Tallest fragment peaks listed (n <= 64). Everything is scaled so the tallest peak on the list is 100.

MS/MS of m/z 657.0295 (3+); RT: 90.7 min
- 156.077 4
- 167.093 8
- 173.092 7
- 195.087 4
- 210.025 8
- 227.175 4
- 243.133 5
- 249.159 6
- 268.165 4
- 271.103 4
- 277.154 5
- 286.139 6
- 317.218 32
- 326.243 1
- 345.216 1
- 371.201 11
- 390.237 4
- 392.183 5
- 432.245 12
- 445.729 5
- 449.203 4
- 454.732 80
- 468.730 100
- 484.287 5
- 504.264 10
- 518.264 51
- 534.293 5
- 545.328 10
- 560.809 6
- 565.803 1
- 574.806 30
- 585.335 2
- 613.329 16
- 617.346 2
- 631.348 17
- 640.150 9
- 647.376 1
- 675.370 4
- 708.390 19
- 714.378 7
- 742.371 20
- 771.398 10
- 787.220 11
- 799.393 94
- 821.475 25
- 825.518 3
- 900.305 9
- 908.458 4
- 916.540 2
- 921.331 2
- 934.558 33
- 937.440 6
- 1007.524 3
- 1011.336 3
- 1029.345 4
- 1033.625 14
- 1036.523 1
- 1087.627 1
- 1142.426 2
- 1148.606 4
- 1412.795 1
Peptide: RVDLEEGHVIIYIDGLK (about even) or RVDLEEGHVIIYLDGLK (about even)
Peak annotations for the leading candidate:
- 156.077 4 ?
- 167.093 8 int(GH-28)
- 173.092 7 ?
- 195.087 4 int(GH)
- 210.025 8 ?
- 227.175 4 int(II)
- 243.133 5 int(LE)
- 249.159 6 int(IY-28)
- 268.165 4 ?
- 271.103 4 ?
- 277.154 5 int(IY)
- 286.139 6 int(IDG)
- 317.218 32 y3
- 326.243 1 int(VII)
- 345.216 1 ?
- 371.201 11 b3
- 390.237 4 int(IIY)
- 392.183 5 int(YID)
- 432.245 12 y4
- 445.729 5 ?
- 449.203 4 int(YIDG)
- 454.732 80 ?
- 468.730 100 b8^2+
- 484.287 5 b4
- 504.264 10 ?
- 518.264 51 b9^2+
- 534.293 5 ?
- 545.328 10 y5
- 560.809 6 ?
- 565.803 1 b10-18^2+
- 574.806 30 b10^2+
- 585.335 2 a5
- 613.329 16 b5
- 617.346 2 ?
- 631.348 17 b11^2+
- 640.150 9 ?
- 647.376 1 ?
- 675.370 4 ?
- 708.390 19 y6
- 714.378 7 a6
- 742.371 20 b6
- 771.398 10 a7
- 787.220 11 ?
- 799.393 94 b7
- 821.475 25 y7
- 825.518 3 ?
- 900.305 9 ?
- 908.458 4 ?
- 916.540 2 y8-18
- 921.331 2 ?
- 934.558 33 y8
- 937.440 6 ?
- 1007.524 3 ?
- 1011.336 3 ?
- 1029.345 4 ?
- 1033.625 14 y9
- 1036.523 1 ?
- 1087.627 1 ?
- 1142.426 2 ?
- 1148.606 4 b10
- 1412.795 1 ?

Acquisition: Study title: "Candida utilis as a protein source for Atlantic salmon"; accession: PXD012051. This sample is of Salmo salar origin. Sample conditions: material: blood plasma. Proteins were subjected to digestion with trypsin. MS instrument: Q Exactive.